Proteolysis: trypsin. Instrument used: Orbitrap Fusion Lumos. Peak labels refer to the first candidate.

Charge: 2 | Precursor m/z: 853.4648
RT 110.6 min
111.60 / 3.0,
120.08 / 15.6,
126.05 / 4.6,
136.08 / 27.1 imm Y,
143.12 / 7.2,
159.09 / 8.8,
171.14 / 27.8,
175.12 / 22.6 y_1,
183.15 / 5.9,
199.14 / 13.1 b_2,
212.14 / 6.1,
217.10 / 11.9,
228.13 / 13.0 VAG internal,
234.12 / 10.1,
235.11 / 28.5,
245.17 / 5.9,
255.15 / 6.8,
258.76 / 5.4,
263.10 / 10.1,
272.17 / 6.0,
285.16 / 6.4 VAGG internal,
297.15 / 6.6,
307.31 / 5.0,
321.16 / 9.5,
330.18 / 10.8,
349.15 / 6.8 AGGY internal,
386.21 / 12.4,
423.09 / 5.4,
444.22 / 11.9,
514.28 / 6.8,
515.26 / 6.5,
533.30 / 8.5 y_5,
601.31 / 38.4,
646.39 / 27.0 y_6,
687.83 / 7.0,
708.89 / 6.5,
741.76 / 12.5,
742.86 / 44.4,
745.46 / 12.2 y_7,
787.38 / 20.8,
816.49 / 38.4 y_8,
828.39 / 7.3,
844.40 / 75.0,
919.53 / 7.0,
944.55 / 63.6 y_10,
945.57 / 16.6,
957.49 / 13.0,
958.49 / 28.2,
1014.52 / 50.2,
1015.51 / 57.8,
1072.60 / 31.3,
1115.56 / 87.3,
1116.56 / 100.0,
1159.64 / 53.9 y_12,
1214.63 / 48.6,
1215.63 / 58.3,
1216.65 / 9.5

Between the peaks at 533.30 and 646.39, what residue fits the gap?
Gap of 113.09 observed, consistent with residue mass 113.08 for leucine or isoleucine (L/I).

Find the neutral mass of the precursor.
First m/z − 1.00728, then × 2: 1704.915 Da.

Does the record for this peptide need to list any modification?
No, none to report.

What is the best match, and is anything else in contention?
{"VVAGGYSQGAAVITASVR": 0.99}

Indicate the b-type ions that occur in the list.
b2.

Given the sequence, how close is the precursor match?
Computed m/z 853.4652, giving -0.5 ppm error.

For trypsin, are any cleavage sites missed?
Zero missed sites.